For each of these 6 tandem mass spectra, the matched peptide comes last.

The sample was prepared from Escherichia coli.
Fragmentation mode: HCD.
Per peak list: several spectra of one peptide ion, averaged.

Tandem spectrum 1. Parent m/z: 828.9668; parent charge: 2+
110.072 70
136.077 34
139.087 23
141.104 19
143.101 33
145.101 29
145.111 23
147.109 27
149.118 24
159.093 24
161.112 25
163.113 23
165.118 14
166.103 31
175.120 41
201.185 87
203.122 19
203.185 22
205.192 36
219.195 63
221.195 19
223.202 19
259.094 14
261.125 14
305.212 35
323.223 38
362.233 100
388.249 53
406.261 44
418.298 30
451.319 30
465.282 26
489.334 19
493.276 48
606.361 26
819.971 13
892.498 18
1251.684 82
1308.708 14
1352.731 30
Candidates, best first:
1. [iTRAQ8plex]-TPYVIAGLEYAR | probable
Peak annotations: 175.120: y1 | 892.498: y8 | 1251.684: y11 | 406.261: b1 | 819.971: precursor-H2O(2+) | 136.077: Y immonium | 305.212: cleaved tag

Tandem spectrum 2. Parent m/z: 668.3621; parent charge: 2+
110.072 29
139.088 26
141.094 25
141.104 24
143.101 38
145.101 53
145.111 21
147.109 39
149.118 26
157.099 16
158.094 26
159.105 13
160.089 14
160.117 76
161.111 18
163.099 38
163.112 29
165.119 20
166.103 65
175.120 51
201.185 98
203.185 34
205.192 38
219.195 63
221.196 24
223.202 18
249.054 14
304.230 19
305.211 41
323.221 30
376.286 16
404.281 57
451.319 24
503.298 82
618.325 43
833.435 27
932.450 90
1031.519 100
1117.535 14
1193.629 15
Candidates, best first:
1. [iTRAQ8plex]-VGAADDLASGR | probable
Peak annotations: 175.120: y1 | 503.298: y5 | 618.325: y6 | 932.450: y10 | 404.281: b1 | 833.435: b6 | 158.094: y1-NH3 | 376.286: a1 | 305.211: cleaved tag

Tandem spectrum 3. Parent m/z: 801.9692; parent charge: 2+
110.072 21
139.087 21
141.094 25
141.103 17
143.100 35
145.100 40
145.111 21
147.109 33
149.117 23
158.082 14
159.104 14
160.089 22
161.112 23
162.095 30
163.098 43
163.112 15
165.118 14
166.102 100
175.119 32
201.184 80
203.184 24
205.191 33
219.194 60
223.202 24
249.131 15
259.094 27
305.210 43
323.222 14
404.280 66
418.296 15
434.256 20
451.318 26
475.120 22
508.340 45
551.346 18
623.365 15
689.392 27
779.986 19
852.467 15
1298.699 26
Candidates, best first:
1. [iTRAQ8plex]-VFTVAGTN[Deamidated]GK[iTRAQ8plex] | secure
Peak annotations: 451.318: y1 | 508.340: y2 | 623.365: y3 | 852.467: y6 | 404.280: b1 | 551.346: b2 | 305.210: cleaved tag

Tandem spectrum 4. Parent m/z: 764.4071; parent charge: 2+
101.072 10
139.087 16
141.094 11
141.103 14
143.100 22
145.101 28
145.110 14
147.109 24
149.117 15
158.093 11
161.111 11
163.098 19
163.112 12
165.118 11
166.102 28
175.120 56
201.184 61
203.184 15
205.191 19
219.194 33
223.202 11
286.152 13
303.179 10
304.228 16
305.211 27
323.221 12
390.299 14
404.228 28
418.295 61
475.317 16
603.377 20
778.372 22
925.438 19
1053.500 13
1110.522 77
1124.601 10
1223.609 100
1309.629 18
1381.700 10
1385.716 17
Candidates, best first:
1. [iTRAQ8plex]-LGQFSSAETQR | secure
Peak annotations: 175.120: y1 | 303.179: y2 | 404.228: y3 | 778.372: y7 | 925.438: y8 | 1053.500: y9 | 1110.522: y10 | 418.295: b1 | 475.317: b2 | 603.377: b3 | 1124.601: b8 | 158.093: y1-NH3 | 286.152: y2-NH3 | 390.299: a1 | 101.072: Q immonium | 305.211: cleaved tag

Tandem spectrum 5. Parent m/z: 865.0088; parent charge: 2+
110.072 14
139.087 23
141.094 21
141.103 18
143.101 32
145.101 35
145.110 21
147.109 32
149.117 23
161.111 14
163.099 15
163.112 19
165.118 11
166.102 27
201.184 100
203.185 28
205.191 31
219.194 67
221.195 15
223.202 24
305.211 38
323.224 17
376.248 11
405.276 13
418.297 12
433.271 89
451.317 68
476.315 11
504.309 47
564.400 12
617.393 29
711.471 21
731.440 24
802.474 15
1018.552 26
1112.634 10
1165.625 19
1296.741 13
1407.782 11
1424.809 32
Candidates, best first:
1. [iTRAQ8plex]-QALNATDFLK[iTRAQ8plex] | secure
Peak annotations: 451.317: y1 | 564.400: y2 | 711.471: y3 | 1112.634: y7 | 1296.741: y9 | 433.271: b1 | 504.309: b2 | 617.393: b3 | 731.440: b4 | 802.474: b5 | 1018.552: b7 | 1165.625: b8 | 405.276: a1 | 476.315: a2 | 305.211: cleaved tag

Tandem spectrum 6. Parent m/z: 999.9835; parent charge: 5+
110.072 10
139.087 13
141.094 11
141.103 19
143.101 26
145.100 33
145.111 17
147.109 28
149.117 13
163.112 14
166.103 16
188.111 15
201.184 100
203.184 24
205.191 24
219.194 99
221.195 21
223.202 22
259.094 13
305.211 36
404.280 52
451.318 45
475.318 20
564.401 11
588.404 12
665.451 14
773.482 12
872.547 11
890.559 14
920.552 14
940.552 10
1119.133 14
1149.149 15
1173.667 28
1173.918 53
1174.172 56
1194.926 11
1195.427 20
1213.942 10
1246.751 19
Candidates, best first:
1. [iTRAQ8plex]-VAIANVLK[iTRAQ8plex]EEGFIEDFK[iTRAQ8plex]VEGDTK[iTRAQ8plex]PELELTLK[iTRAQ8plex] | probable
Peak annotations: 451.318: y1 | 564.401: y2 | 665.451: y3 | 1246.751: y8 | 890.559: y10(2+) | 920.552: y16(3+) | 404.280: b1 | 475.318: b2 | 588.404: b3 | 773.482: b5 | 872.547: b6 | 940.552: b12(2+) | 1119.133: b15(2+) | 305.211: cleaved tag